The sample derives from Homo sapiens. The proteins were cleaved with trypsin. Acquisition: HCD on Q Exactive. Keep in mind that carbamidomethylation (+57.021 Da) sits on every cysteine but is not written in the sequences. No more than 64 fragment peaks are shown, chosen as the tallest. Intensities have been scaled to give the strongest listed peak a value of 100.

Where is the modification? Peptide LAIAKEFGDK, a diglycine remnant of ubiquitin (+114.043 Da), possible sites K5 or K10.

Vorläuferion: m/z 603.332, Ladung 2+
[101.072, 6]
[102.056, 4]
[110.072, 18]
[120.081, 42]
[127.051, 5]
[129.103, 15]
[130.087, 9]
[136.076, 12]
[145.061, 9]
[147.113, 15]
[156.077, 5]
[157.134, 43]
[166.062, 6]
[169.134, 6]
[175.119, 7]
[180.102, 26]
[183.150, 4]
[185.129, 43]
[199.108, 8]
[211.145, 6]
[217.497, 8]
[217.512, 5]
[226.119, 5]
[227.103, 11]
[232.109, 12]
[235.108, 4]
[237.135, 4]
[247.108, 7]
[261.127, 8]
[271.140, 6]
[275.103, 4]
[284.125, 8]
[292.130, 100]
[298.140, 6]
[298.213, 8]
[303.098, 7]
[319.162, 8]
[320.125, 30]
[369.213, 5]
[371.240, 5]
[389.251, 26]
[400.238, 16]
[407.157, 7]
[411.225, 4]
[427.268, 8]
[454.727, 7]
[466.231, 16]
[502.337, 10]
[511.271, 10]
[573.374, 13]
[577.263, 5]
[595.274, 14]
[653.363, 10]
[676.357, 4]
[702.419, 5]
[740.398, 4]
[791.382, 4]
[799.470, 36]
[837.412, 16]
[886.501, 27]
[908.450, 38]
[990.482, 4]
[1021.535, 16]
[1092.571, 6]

K5 is the site: LAIAK(gg)EFGDK. Placement on K5 fits y1 at 147.113, y4 at 466.231 and y5 at 595.274; placement on K10 does not.

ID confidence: 99%
Explained peaks:
147.113 → y1
319.162 → y3
466.231 → y4
595.274 → y5
298.140 → y5++
837.412 → y6
908.450 → y7
454.727 → y7++
1021.535 → y8
511.271 → y8++
1092.571 → y9
185.129 → b2
298.213 → b3
129.103 → y1-H2O
130.087 → y1-NH3
577.263 → y5-H2O
157.134 → a2
320.125 → internal FGD
427.268 → internal IAK(gg)
102.056 → imm(E)
120.081 → imm(F)